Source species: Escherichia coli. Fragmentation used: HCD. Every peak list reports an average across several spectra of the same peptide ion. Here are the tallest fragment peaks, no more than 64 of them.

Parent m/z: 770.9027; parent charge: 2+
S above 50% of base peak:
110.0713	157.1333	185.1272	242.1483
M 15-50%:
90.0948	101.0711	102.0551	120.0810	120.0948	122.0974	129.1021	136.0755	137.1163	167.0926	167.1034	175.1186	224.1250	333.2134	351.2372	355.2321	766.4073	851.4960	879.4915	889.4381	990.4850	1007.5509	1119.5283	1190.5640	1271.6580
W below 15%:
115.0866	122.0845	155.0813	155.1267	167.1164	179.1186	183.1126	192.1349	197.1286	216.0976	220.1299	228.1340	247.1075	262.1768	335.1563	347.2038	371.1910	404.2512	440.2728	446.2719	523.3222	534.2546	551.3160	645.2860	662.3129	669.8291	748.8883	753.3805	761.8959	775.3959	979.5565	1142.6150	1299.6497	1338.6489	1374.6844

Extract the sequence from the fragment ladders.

The neutral mass calculated from the precursor m/z 770.9027 and charge 2+ is 1539.791 Da.

y ions in order from the C-terminus, measured from water plus a proton (19.018):
y(n) 242.1483: +223.1305 = a gap (residues unknown)
y(n) 371.1910: +129.0427 = E
y(n) 534.2546: +163.0636 = Y
y(n) 662.3129: +128.0583 = Q
y(n) 775.3959: +113.0830 = L/I
y(n) 889.4381: +114.0422 = N
y(n) 990.4850: +101.0469 = T
y(n) 1119.5283: +129.0433 = E
y(n) 1190.5640: +71.0357 = A
From the final y ion to the full peptide (MH+): 350.23 = a gap (residues unknown)

We read the b series from the N-terminus, starting from a proton (1.007):
b2 185.1272: +184.1199 = a gap consistent with A + L/I
b3 351.2372: +166.1100 = R(+10.01)
b5 551.3160: +200.0788 = a gap consistent with A + E, or C + P
b7 766.4073: +215.0913 = a gap consistent with N + T, or Q + S
b8 879.4915: +113.0842 = L/I
b9 1007.5509: +128.0594 = Q
b11 1299.6497: +292.0988 = a gap consistent with E + Y
Delta (MH+ - H2O - last b): 223.14 = a gap (residues unknown)

These steps get as far as [184.1199]R[+10.0083]AETNLQYE[223.1305], leaving the gaps open. Leu and Ile weigh the same, so both are written L.

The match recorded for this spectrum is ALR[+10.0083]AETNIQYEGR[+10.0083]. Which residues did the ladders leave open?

Gap 184.1199 -> AL (184.121)
Gap 223.1305 -> GR[+10.0083] (223.131)
Total: 1539.791 Da calculated, 1539.791 Da from the precursor.

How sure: 99%
Fragment annotation: Q immonium (101.0711) | E immonium (102.0551) | Y immonium (136.0755) | a2 (157.1333) | b2-H2O (167.1164) | b2 (185.1272) | int TN (216.0976) | int NI (228.1340) | y2 (242.1483) | b3 (351.2372) | y3 (371.1910) | a5 (523.3222) | y4 (534.2546) | b5 (551.3160) | y5-NH3 (645.2860) | y5 (662.3129) | prec-H2O^2 (761.8959) | b7 (766.4073) | y6 (775.3959) | a8 (851.4960) | b8 (879.4915) | y7 (889.4381) | a9 (979.5565) | y8 (990.4850) | b9 (1007.5509) | y9 (1119.5283) | y10 (1190.5640) | a11 (1271.6580) | b11 (1299.6497)